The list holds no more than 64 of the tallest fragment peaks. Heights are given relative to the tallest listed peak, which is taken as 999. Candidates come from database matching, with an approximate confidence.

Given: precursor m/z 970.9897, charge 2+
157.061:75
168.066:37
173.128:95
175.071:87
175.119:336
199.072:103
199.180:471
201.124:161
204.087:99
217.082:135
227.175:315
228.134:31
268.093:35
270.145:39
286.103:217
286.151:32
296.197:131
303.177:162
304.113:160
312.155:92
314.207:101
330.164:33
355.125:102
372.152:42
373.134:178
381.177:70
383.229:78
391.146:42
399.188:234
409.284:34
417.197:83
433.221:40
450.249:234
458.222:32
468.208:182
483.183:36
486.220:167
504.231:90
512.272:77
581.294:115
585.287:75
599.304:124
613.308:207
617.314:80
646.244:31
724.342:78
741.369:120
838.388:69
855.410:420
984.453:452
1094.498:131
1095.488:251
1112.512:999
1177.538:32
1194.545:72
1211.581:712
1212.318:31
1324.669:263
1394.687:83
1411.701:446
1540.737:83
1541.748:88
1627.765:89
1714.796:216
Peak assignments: 175.119 is y1 +R; 303.177 is y2 +Q; 450.249 is y3 +F; 613.308 is y4 +Y; 741.369 is y5 +Q; 855.410 is y6 +N; 984.453 is y7 +E; 1112.512 is y8 +Q; 1211.581 is y9 +V; 1324.669 is y10 +L; 1411.701 is y11 +S; 1540.737 is y12 +E; 1627.765 is y13 +S; 1714.796 is y14 +S; 227.175 is b2 +IL; 314.207 is b3 +S; 617.314 is b6 +SES; 286.151 is y2-NH3; 433.221 is y3-NH3; 724.342 is y5-NH3; 838.388 is y6-NH3; 1094.498 is y8-H2O; 1095.488 is y8-NH3; 1194.545 is y9-NH3; 296.197 is b3-H2O; 383.229 is b4-H2O; 512.272 is b5-H2O; 599.304 is b6-H2O; 199.180 is a2; 157.061 is internal SS-H2O; 173.128 is internal LS-CO; 175.071 is internal SS; 199.072 is internal SE-H2O; 201.124 is internal LS; 217.082 is internal SE; 228.134 is internal VQ; 286.103 is internal SSE-H2O; 304.113 is internal SSE; 312.155 is internal ESL-H2O; 330.164 is internal ESL; 372.152 is internal QEN; 391.146 is internal SSES; 417.197 is internal LSSE; 1541.748 is y12 M+1
Putative peptide: ILSSESLVQENQYFQR
Confidence: 99%
Modifications: none
Elemental formula: C85H133N23O29
Mass error: +0.5 ppm
Intensity explained: 83%
Bonds covered: 14 of 15
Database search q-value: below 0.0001
Protein match: Peptidyl arginine deiminase 2 (PADI2, F6ZCA4)
Residues: 531-546
Protein's organism: Equus caballus

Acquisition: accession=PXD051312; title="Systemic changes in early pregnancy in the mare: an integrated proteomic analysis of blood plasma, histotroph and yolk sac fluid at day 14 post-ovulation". Species sampled: Equus caballus. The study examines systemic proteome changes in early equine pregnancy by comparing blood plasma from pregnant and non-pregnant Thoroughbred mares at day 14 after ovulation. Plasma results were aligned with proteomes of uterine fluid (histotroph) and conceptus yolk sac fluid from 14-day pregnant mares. Proteolysis was carried out with trypsin. Fragmentation = HCD.